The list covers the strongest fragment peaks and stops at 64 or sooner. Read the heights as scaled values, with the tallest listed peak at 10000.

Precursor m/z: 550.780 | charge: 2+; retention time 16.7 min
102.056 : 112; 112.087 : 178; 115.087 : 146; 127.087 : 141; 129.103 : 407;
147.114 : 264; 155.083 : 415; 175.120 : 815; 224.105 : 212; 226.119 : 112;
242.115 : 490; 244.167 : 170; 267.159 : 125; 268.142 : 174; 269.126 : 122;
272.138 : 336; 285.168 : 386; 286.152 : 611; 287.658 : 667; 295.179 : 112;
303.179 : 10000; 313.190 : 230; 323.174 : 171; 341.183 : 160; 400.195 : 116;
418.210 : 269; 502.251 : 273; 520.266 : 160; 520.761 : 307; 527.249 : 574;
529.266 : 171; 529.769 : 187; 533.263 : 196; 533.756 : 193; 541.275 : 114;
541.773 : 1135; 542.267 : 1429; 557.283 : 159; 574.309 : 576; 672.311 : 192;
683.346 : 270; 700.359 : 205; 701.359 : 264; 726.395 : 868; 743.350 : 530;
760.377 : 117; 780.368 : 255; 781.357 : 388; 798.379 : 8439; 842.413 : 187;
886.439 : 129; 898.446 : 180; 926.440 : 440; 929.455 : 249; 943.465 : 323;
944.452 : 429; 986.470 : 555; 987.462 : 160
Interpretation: PGSVADRDQR
Reliability: very high
Competing matches: nothing close
Share of listed intensity explained: 84%
Cleavages seen: 8 of 9
Measured neutral mass: 1099.545 Da
Marked peaks: immonium R-NH3 (112.087), a2 (127.087), b2 (155.083), y1 (175.120), b3-H2O (224.105), b3 (242.115), internal DR (272.138), y2-H2O (285.168), y2-NH3 (286.152), y2 (303.179), a4 (313.190), b4-H2O (323.174), b4 (341.183), y3-H2O (400.195), y3 (418.210), y9(2+) (502.251), b6 (527.249), parent-H2O(2+) (541.773), parent-NH3(2+) (542.267), y4-NH3 (557.283), y4 (574.309), y5-NH3 (672.311), b7 (683.346), y6-NH3 (743.350), y6 (760.377), b8-H2O (780.368), b8-NH3 (781.357), b8 (798.379), y7-NH3 (842.413), a9 (898.446), b9 (926.440), y8-NH3 (929.455), y9-NH3 (986.470), y9-NH3 M+1 (987.462)

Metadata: Conditions of this sample: run type: standard; material: synthetic tryptic peptide pool. Measured on Orbitrap Fusion ETD (HCD). No biological sample was used; the peptides were synthesised.